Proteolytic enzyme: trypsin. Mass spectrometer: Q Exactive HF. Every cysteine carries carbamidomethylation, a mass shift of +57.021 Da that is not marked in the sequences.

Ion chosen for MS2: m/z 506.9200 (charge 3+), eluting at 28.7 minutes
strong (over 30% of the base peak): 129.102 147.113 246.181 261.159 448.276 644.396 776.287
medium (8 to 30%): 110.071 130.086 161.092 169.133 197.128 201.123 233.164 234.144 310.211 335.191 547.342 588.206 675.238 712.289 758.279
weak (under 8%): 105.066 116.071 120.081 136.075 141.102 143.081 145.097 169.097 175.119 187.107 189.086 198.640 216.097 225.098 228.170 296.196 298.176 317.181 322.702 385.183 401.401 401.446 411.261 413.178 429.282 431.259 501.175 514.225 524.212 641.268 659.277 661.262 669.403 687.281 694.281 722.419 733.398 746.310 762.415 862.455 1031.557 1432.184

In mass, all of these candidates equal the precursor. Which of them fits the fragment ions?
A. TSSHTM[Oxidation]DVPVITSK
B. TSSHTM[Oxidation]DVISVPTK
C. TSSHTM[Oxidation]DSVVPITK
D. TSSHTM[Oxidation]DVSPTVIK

The answer is A.

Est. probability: 99%
Peaks accounted for: {"y1": 147.113, "y2": 234.144, "y3": 335.191, "y4": 448.276, "y5": 547.342, "y6": 644.396, "y6^2": 322.702, "b2": 189.086, "b4": 413.178, "b5": 514.225, "b6": 661.262, "b7": 776.287, "y1-H2O": 129.102, "y1-NH3": 130.086, "y3-H2O": 317.181, "b7-CH4SO": 712.289, "b7-H2O": 758.279, "a2": 161.092, "a4": 385.183, "int(VP-CO)": 169.133, "int(VP)": 197.128, "int(SH)": 225.098, "int(VPV)": 296.196, "int(PVI)": 310.211, "int(PVIT)": 411.261, "int(HTM[Oxidation]D)": 501.175, "H immonium": 110.071}